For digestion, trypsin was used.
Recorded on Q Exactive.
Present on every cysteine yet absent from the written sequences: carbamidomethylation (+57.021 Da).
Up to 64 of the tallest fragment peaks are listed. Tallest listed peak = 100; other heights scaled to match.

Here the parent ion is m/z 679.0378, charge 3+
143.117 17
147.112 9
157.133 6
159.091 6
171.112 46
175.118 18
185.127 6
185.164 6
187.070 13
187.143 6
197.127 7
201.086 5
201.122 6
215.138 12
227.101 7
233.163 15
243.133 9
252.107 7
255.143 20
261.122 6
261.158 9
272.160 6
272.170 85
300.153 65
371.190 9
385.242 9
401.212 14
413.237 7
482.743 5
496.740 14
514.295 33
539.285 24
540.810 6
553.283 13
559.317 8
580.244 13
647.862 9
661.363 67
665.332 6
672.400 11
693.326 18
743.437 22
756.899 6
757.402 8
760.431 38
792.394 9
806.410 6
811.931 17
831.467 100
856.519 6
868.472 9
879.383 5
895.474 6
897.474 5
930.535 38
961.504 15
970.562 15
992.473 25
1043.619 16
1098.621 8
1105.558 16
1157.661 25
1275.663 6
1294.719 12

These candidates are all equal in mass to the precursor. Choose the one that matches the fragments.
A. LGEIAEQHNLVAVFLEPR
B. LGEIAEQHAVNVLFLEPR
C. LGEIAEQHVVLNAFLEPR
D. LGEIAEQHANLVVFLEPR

A
Compare the matched b and y ions: 23 for A, 14 for B, 14 for C and 16 for D.

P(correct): 99%
Ions assigned:
mz,ion
143.117,a2
157.133,int. IA-CO
171.112,b2
175.118,y1
185.127,int. IA
187.070,int. GE
201.086,int. AE
215.138,int. EI-CO
227.101,int. EP
233.163,int. FL-CO
243.133,int. EI
252.107,int. HN
255.143,y2-NH3
261.158,int. FL
272.160,a3
272.170,y2
300.153,b3
371.190,int. GEIA
385.242,a4
401.212,y3
413.237,b4
496.740,b9 2+
514.295,y4
553.283,b10 2+
647.862,y11 2+
661.363,y5
760.431,y6
811.931,y14 2+
831.467,y7
868.472,y15 2+
930.535,y8
961.504,y17 2+
992.473,b9
1043.619,y9
1105.558,b10
1157.661,y10
1275.663,b12
1294.719,y11